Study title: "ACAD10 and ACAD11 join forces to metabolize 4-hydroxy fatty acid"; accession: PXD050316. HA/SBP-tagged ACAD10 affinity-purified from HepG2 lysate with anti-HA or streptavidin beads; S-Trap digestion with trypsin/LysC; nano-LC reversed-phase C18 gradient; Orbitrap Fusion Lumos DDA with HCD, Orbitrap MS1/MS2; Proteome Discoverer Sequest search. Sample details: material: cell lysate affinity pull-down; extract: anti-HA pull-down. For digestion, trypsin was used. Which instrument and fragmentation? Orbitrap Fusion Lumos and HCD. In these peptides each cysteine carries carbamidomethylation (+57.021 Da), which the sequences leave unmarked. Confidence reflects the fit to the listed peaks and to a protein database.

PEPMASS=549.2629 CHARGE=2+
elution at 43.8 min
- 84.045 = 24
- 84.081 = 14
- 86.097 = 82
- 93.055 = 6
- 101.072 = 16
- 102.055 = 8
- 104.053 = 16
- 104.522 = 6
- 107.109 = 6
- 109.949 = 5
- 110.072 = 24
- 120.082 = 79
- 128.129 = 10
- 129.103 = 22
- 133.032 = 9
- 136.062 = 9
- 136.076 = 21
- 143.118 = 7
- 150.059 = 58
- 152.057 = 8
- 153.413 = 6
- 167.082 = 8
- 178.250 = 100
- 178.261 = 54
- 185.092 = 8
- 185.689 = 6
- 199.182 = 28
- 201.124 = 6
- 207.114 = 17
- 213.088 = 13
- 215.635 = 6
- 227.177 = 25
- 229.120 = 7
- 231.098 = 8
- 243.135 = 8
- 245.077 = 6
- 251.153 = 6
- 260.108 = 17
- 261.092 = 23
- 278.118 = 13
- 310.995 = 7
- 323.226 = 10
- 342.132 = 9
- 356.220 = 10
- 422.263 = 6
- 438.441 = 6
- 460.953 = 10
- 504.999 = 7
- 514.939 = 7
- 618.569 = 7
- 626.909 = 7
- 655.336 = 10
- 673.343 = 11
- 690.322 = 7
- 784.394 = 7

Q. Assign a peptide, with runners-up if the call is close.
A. LLETESFQM (prob. 0.99)

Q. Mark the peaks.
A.
86.097 L/I immonium
120.082 F immonium
150.059 y1
199.182 a2
227.177 b2
84.045 E-H2O immonium
261.092 y2-NH3
260.108 y2-H2O
101.072 Q immonium
104.053 M immonium
278.118 y2
673.343 b6
655.336 b6-H2O
356.220 b3
102.055 E immonium

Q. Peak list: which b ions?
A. b2, b3 and b6.

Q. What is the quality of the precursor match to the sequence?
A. Since the calculated m/z is 549.2628, the error works out to +0.2 ppm.